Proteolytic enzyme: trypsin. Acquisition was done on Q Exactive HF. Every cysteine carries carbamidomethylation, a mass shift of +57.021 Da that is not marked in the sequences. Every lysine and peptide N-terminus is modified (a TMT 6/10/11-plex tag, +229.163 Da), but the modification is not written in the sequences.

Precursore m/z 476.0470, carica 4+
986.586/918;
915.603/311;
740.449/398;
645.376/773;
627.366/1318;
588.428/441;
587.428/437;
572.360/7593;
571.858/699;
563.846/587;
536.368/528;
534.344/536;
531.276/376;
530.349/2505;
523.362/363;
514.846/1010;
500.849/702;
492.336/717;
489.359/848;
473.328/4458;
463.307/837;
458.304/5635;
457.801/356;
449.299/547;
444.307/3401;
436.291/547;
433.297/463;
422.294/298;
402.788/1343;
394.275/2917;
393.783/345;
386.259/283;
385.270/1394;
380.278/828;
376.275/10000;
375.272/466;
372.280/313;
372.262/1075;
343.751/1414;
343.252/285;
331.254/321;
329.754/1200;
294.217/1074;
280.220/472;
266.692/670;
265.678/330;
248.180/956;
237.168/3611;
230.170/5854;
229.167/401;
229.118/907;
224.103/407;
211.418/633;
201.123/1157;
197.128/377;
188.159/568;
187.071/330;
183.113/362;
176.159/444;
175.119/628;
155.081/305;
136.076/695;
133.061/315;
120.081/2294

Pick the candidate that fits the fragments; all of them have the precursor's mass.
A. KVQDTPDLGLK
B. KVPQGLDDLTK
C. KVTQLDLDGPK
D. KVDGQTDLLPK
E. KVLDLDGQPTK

C, namely KVTQLDLDGPK. b and y ions that find a matching peak: 5 for A, 4 for B, 14 for C, 7 for D and 6 for E.

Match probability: 0.99
Fragment annotation:
internal GP 155.081
internal VT-H2O 183.113
internal VT 201.123
internal LD 229.118
intact tag 230.170
y2(2+) 237.168
y3(2+) 265.678
b1(2+) 294.217
b2(2+) 343.751
y1 376.275
b3-H2O(2+) 385.270
b3(2+) 394.275
b4-H2O(2+) 449.299
b4(2+) 458.304
y2 473.328
b5(2+) 514.846
y3 530.349
b6-NH3(2+) 563.846
b6(2+) 572.360
b1 587.428
y4-H2O 627.366
y4 645.376
y5-H2O 740.449
b4 915.603